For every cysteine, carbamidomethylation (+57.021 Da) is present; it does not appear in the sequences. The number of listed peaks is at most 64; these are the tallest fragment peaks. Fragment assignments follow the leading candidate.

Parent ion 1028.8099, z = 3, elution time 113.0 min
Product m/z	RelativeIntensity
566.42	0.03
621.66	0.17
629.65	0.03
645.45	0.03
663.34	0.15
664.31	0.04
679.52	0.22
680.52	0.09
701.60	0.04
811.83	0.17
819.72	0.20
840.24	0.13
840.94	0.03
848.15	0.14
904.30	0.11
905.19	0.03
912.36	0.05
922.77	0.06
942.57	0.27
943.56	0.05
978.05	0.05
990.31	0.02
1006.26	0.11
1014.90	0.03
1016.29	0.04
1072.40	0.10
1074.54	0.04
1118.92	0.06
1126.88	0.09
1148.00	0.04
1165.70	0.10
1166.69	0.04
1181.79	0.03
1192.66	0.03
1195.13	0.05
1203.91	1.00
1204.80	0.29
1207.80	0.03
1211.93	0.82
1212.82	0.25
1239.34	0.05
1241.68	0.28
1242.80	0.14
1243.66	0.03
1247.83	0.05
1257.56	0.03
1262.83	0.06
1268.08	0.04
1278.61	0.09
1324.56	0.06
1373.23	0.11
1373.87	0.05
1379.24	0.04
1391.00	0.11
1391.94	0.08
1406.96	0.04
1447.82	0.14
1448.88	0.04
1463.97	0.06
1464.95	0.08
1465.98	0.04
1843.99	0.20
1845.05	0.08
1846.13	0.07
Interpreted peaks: [(621.66, "y(13)^2"), (645.45, "b(8)-18"), (663.34, "b(8)"), (664.31, "b(8) M+1"), (701.60, "y(7)"), (819.72, "y(17)^2"), (848.15, "y(18)^2"), (922.77, "b(20)^2"), (942.57, "y(10)"), (943.56, "y(10) M+1"), (1072.40, "b(23)^2"), (1126.88, "y(23)^2"), (1192.66, "b(26)^2"), (1211.93, "y(25)^2"), (1241.68, "y(13)"), (1242.80, "y(13) M+1"), (1262.83, "b(14)"), (1447.82, "b(16)"), (1843.99, "b(20)"), (1845.05, "b(20) M+1")]
Top hit: GLPGPP(ox)GAP(ox)GPQGFQGPP(ox)GEP(ox)GEP(ox)GASGPMGPR
Match probability: 15%
Next best: GLP(ox)GPP(ox)GAP(ox)GPQGFQGPPGEP(ox)GEP(ox)GASGPMGPR - 15%
These differ only in where the modification sits.
Neutral mass: 3083.408 Da

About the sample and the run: The analysed material came from Sus scrofa domesticus. Protease for the digest: trypsin. Tandem mass spectra were obtained on LTQ Orbitrap Elite. The fragment scans are low resolution (about ±0.5 m/z).